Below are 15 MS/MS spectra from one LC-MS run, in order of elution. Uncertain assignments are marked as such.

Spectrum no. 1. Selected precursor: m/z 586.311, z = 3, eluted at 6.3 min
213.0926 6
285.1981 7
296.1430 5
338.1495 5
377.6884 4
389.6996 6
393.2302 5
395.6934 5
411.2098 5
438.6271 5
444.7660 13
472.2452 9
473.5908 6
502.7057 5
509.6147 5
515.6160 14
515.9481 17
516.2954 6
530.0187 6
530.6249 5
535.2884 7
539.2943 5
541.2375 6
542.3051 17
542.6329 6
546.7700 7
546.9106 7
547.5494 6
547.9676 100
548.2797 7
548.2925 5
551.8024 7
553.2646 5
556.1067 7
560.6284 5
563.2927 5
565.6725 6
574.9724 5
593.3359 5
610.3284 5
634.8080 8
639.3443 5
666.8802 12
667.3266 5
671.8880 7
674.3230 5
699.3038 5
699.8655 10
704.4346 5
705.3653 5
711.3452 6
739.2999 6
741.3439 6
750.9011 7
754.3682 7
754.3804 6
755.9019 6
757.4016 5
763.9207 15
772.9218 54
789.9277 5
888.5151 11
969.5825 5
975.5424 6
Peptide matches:
1. DPPDQKTSPSGKSATLK [90%]
Fragment assignments: 444.7660 is y9++, 515.6160 is y15+++, 515.9481 is y15+++ isotope, 547.9676 is y16+++, 666.8802 is y13++, 704.4346 is y7, 763.9207 is y15-H2O++, 772.9218 is y15++, 888.5151 is y9, 975.5424 is y10

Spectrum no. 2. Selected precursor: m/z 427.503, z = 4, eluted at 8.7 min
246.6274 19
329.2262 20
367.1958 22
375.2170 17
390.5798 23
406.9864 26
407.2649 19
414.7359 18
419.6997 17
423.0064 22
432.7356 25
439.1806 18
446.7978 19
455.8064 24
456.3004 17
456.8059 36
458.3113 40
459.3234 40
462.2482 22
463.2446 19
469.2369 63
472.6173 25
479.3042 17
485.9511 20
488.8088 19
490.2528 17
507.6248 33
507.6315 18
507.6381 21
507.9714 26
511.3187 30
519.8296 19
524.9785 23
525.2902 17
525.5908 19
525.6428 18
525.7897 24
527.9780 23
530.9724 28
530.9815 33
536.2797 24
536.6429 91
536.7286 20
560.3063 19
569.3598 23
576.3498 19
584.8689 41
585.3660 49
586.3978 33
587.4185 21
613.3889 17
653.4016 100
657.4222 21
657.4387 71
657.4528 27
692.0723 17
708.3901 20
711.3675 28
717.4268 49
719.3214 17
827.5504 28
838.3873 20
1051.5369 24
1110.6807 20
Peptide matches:
1. VSSQHRGQGIAKALVR [99%]
Fragment assignments: 329.2262 is y6++, 458.3113 is y4, 469.2369 is b9++, 507.6315 is y14+++, 536.6429 is y15+++, 576.3498 is y11-NH3++, 584.8689 is y11++, 585.3660 is y11++ isotope, 586.3978 is y5, 653.4016 is y12++, 657.4387 is y6, 708.3901 is b14-H2O++, 717.4268 is y13++, 827.5504 is y8

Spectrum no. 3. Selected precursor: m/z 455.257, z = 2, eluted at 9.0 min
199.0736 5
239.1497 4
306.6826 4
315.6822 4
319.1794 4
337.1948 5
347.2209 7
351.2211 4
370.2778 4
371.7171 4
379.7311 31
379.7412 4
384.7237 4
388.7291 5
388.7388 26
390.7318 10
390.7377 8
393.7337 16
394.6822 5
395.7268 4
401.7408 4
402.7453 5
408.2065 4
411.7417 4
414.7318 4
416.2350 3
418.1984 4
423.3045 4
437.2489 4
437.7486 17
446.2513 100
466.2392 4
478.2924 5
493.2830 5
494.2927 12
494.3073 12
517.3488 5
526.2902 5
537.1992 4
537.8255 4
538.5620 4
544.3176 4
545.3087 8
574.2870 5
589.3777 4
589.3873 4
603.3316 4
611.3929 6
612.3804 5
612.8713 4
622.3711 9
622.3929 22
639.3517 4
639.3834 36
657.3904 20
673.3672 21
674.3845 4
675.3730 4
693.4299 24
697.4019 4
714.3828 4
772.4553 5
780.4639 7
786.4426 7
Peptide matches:
1. ESAKKIFS [99%]
Fragment assignments: 199.0736 is b2-H2O, 347.2209 is y6++, 390.7318 is y7++, 393.7337 is b7-H2O++, 446.2513 is precursor-H2O++, 494.2927 is y4, 517.3488 is internal KKIF, 526.2902 is b5-H2O, 544.3176 is b5, 622.3929 is y5, 639.3834 is b6-H2O, 657.3904 is b6, 693.4299 is y6, 780.4639 is y7, 786.4426 is b7-H2O

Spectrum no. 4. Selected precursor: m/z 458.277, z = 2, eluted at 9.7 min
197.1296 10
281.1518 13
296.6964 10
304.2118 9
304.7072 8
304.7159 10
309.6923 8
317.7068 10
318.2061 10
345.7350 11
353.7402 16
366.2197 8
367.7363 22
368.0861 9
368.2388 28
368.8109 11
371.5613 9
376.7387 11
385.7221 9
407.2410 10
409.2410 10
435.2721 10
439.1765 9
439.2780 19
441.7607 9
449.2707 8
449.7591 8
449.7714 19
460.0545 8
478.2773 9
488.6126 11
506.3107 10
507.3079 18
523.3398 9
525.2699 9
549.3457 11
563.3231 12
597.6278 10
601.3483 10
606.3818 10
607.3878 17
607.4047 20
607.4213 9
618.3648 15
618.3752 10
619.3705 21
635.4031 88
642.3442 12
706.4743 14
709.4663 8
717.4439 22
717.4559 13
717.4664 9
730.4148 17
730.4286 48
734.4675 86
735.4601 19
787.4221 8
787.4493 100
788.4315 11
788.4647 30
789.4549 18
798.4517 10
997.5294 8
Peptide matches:
1. KGPRPVVY [99%]
Fragment assignments: 197.1296 is internal PV, 281.1518 is y2, 309.6923 is b6-NH3++, 318.2061 is b6++, 367.7363 is b7++, 439.2780 is b4, 449.2707 is precursor-H2O++, 449.7591 is precursor-NH3++, 607.4047 is a6, 618.3752 is b6-NH3, 635.4031 is b6, 706.4743 is a7, 717.4439 is b7-NH3, 730.4286 is y6, 734.4675 is b7, 787.4493 is y7

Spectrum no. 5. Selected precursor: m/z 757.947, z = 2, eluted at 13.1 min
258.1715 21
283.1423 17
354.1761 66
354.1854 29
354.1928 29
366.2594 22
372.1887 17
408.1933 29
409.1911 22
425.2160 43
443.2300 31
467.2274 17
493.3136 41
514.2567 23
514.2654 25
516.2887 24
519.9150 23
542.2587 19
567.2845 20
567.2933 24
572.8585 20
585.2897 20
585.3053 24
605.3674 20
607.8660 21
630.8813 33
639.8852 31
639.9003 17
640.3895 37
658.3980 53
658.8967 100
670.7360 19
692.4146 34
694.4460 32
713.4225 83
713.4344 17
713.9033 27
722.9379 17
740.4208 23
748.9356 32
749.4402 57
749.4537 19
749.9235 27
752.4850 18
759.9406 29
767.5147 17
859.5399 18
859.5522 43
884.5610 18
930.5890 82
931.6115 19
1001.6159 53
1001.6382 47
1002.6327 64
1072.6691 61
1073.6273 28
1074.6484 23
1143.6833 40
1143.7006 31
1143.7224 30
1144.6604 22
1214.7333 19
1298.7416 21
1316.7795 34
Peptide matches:
1. AQTAAAAAPRIKKFA [99%]
Fragment assignments: 283.1423 is b3-H2O, 354.1761 is b4-H2O, 372.1887 is b4, 425.2160 is b5-H2O, 443.2300 is b5, 493.3136 is y4, 514.2654 is b6, 567.2845 is b7-H2O, 585.3053 is b7, 607.8660 is y12++, 630.8813 is b13-H2O++, 639.8852 is b13++, 640.3895 is b13++ isotope, 658.3980 is y13++, 713.4225 is b14++, 713.9033 is y14-NH3++, 748.9356 is precursor-H2O++, 749.4402 is precursor-NH3++, 859.5522 is y7, 930.5890 is y8, 1001.6159 is y9, 1072.6691 is y10, 1143.7006 is y11, 1214.7333 is y12, 1298.7416 is y13-NH3

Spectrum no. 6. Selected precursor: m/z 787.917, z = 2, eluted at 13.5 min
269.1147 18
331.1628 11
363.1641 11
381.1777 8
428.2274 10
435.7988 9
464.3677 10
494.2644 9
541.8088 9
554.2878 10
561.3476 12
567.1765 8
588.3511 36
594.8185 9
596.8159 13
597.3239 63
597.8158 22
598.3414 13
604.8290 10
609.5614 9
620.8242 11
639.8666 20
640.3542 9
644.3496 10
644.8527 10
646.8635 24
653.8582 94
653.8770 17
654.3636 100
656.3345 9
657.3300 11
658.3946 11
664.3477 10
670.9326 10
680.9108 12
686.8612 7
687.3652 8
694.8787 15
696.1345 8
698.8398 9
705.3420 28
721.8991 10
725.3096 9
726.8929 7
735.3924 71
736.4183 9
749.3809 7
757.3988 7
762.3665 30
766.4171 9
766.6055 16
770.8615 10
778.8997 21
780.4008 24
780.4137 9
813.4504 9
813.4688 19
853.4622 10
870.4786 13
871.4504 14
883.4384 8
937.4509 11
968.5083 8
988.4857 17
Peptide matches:
1. TTRKTPQGPPEIYS [99%]
Fragment assignments: 269.1147 is y2, 381.1777 is internal GPPE, 588.3511 is b5, 597.3239 is b11++, 644.8527 is b12-H2O++, 653.8582 is b12++, 654.3636 is b12++ isotope, 686.8612 is y12++, 687.3652 is y12++ isotope, 705.3420 is y6, 735.3924 is b13++, 762.3665 is y7, 778.8997 is precursor-H2O++, 813.4504 is b7, 853.4622 is b8-NH3, 870.4786 is b8

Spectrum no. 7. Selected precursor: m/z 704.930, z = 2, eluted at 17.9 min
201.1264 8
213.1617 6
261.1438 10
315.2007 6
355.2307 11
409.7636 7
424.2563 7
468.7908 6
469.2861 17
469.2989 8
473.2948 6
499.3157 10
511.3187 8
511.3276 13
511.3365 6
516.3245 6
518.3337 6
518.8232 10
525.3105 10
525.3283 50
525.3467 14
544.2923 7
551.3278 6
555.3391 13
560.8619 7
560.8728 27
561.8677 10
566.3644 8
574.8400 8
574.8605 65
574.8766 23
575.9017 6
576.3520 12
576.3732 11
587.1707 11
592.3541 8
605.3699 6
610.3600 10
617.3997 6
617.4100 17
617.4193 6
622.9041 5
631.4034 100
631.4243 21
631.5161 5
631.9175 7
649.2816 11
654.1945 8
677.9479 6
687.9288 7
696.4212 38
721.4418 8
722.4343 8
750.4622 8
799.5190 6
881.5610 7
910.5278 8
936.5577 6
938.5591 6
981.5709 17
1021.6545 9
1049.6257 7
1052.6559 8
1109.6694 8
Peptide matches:
1. LSVKAKTAHIVLE [99%]
Fragment assignments: 201.1264 is b2, 213.1617 is internal IV, 261.1438 is y2, 315.2007 is internal SVK, 468.7908 is b9++, 473.2948 is y4, 499.3157 is b5, 516.3245 is b10-H2O++, 525.3283 is b10++, 555.3391 is y10++, 574.8605 is b11++, 592.3541 is y5-H2O, 610.3600 is y5, 631.4034 is b12++, 696.4212 is precursor-NH3++, 799.5190 is b8, 910.5278 is y8, 936.5577 is b9, 981.5709 is y9, 1021.6545 is a10, 1049.6257 is b10, 1109.6694 is y10

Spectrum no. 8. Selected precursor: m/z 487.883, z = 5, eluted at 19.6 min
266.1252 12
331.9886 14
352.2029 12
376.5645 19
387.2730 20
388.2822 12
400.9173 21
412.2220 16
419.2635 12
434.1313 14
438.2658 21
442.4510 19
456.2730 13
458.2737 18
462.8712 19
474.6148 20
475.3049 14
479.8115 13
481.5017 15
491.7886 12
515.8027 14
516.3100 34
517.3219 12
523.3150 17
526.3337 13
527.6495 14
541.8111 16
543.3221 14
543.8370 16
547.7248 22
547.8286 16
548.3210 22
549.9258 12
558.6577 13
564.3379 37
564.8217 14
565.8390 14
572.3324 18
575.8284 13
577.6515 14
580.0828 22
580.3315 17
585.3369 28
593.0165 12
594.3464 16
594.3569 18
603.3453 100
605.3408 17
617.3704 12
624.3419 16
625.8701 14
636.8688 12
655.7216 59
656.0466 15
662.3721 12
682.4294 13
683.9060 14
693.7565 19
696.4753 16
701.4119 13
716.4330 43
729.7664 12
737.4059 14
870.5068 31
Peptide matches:
1. TEQLPKFKAKHPDAKLSELVR [90%]
Fragment assignments: 387.2730 is y3, 412.2220 is internal PDAK, 475.3049 is internal KFKA, 515.8027 is y9++, 516.3100 is y4, 580.3315 is y15+++, 585.3369 is y5-H2O, 603.3453 is y5, 624.3419 is y11-NH3++, 716.4330 is y6

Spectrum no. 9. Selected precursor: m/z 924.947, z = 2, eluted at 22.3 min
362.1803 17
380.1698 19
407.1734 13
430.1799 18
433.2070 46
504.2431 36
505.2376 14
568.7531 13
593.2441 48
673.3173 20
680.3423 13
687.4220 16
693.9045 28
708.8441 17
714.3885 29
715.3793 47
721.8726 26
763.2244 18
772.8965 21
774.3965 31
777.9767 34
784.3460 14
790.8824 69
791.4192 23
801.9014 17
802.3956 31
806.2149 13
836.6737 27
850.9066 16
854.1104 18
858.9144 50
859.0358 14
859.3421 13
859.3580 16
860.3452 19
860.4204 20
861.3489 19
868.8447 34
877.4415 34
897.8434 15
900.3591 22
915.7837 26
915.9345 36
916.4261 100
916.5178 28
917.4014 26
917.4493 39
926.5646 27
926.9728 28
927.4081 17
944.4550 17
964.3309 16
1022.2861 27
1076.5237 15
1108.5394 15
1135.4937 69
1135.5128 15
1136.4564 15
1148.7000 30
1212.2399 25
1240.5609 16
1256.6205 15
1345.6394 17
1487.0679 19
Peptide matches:
1. GPDHWHELYPIAKGDN [99%]
Fragment assignments: 407.1734 is b4, 433.2070 is y4, 504.2431 is y5, 593.2441 is b5, 673.3173 is b11++, 708.8441 is b12++, 714.3885 is y7, 772.8965 is b13++, 858.9144 is b15++, 859.3421 is b7, 860.4204 is y8-NH3, 877.4415 is y8, 915.9345 is precursor-H2O++, 916.4261 is precursor-NH3++, 1135.4937 is b9, 1256.6205 is y11, 1345.6394 is b11

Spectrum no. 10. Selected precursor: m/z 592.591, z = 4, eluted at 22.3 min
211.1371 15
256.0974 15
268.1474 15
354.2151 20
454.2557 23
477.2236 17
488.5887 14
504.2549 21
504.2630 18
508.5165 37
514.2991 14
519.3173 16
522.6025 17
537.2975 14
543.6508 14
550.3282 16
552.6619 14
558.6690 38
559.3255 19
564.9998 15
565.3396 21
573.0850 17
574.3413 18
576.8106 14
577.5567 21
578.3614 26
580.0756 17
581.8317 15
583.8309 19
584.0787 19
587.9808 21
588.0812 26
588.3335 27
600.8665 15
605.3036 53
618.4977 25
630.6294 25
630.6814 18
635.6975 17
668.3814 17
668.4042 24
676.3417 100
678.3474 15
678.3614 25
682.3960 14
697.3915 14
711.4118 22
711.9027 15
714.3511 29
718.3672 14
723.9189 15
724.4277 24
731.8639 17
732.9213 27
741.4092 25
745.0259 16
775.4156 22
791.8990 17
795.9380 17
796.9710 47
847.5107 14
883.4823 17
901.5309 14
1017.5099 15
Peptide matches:
1. KTSRFLRTPLYTKVATWGNK [90%]
Fragment assignments: 504.2549 is y4, 588.0812 is precursor-H2O++++, 588.3335 is precursor-NH3++++, 600.8665 is b10++, 605.3036 is y5, 676.3417 is y6, 682.3960 is b11++, 723.9189 is b12-H2O++, 732.9213 is b12++, 775.4156 is y7, 796.9710 is b13++

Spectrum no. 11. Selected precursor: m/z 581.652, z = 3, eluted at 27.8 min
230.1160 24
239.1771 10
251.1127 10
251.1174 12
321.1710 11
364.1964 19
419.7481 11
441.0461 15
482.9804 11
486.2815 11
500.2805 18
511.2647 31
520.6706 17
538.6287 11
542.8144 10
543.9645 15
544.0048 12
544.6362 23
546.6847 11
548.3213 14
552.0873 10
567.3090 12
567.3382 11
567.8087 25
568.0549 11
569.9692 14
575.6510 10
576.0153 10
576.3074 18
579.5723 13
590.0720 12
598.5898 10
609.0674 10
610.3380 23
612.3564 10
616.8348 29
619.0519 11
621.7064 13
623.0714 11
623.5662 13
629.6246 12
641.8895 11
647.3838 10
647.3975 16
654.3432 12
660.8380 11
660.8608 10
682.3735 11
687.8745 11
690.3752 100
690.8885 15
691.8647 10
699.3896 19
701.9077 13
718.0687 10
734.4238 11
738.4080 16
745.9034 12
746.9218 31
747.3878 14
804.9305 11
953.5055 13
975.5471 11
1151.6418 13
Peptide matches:
1. [Acetyl]-AHIFVYGTLKRGQPN [90%]
Fragment assignments: 230.1160 is y2, 251.1127 is b2, 364.1964 is b3, 511.2647 is b4, 543.9645 is y14+++, 567.3090 is y10++, 575.6510 is precursor-H2O+++, 610.3380 is b5, 616.8348 is y11++, 682.3735 is y6-NH3, 690.3752 is y12++, 699.3896 is y6, 738.4080 is y13-NH3++, 746.9218 is y13++, 953.5055 is y9-NH3

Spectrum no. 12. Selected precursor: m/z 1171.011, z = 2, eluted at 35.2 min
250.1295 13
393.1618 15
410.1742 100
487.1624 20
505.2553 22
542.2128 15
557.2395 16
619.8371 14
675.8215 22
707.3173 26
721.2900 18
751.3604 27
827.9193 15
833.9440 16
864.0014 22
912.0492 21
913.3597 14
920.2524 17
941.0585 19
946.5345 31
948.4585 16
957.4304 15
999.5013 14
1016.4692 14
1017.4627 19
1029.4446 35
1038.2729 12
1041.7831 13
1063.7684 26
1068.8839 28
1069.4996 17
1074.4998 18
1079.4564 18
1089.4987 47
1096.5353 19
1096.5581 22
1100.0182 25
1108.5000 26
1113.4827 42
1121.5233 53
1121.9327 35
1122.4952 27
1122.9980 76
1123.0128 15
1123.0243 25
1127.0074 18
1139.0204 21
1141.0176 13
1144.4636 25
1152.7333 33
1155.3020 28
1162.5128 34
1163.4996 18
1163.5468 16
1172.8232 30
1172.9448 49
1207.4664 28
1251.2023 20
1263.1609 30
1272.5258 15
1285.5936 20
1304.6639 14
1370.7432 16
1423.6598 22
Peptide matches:
1. MNFSGKYQLQSQENFEPFM[Oxidation] [60%]
Fragment assignments: 393.1618 is b3, 410.1742 is y3, 957.4304 is b16-H2O++, 1069.4996 is b9, 1139.0204 is precursor-CH4SO++, 1144.4636 is y9, 1162.5128 is precursor-NH3++, 1272.5258 is y10

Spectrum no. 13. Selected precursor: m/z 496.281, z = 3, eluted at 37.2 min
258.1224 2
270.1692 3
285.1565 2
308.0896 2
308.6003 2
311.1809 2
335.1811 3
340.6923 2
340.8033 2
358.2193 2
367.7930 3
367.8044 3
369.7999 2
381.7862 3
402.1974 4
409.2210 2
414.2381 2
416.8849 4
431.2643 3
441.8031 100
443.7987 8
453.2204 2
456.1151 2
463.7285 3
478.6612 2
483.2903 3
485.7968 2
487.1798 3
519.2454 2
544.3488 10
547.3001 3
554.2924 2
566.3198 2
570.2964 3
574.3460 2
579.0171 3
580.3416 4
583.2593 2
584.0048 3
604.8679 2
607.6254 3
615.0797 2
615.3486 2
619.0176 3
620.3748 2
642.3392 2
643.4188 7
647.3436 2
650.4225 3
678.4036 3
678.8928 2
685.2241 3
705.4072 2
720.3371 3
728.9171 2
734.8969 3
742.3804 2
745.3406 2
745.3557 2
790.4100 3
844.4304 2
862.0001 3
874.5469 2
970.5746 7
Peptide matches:
1. MAWKPMVVINGLK [90%]
Fragment assignments: 414.2381 is y4-NH3, 431.2643 is y4, 485.7968 is y9++, 544.3488 is y5, 643.4188 is y6, 678.4036 is y12++, 745.3557 is b6, 844.4304 is b7, 970.5746 is y9

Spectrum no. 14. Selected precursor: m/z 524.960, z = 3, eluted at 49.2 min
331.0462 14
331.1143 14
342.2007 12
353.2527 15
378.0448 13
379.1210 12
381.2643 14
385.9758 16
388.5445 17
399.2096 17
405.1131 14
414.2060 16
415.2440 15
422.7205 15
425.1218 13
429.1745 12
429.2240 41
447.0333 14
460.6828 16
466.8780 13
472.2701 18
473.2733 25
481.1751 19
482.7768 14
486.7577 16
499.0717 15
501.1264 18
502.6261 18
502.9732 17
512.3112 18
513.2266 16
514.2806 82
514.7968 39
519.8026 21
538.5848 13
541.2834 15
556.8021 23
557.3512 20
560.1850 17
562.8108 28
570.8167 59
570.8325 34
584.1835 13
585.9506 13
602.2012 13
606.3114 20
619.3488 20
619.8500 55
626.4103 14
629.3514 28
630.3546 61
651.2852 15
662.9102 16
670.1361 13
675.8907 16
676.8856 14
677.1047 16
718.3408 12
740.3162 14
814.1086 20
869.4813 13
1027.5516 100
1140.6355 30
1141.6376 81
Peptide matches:
1. AIHHGIPMIGIPLFG [90%]
Fragment assignments: 399.2096 is internal GIPM, 429.2240 is b8++, 514.2806 is b10++, 570.8167 is b11++, 619.3488 is b12++, 629.3514 is b6, 675.8907 is b13++, 1027.5516 is b10, 1140.6355 is b11

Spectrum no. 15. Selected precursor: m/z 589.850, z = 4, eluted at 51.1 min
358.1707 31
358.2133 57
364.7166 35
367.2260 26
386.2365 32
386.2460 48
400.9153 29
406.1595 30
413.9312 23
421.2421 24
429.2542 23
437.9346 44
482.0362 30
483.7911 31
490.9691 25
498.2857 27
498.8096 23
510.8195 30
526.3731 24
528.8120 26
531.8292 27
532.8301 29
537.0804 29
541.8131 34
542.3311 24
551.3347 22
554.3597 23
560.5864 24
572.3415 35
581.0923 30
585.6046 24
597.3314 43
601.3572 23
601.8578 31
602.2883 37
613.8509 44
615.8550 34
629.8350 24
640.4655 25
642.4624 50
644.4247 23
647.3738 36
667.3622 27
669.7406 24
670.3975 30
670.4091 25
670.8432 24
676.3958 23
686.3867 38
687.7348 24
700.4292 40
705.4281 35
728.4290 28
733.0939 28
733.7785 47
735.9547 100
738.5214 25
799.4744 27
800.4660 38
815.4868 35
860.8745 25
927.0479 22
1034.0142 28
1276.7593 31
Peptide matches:
1. SAKAKELASPVFEEVKKLVGIL [90%]
Fragment assignments: 358.2133 is b4, 364.7166 is b7++, 406.1595 is internal FEE, 490.9691 is y13+++, 541.8131 is b11++, 585.6046 is precursor-NH3++++, 597.3314 is b6-H2O, 602.2883 is internal PVFEE, 642.4624 is y6, 728.4290 is b7, 735.9547 is y13++, 799.4744 is b8, 927.0479 is y17-H2O++

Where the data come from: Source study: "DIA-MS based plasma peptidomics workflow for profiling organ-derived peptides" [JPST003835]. Taxonomy: Mus musculus. Recorded for this sample: material: liver; extract: endogenous peptide extract. Protease treatment was omitted before the peptides were measured. Source instrument: timsTOF HT.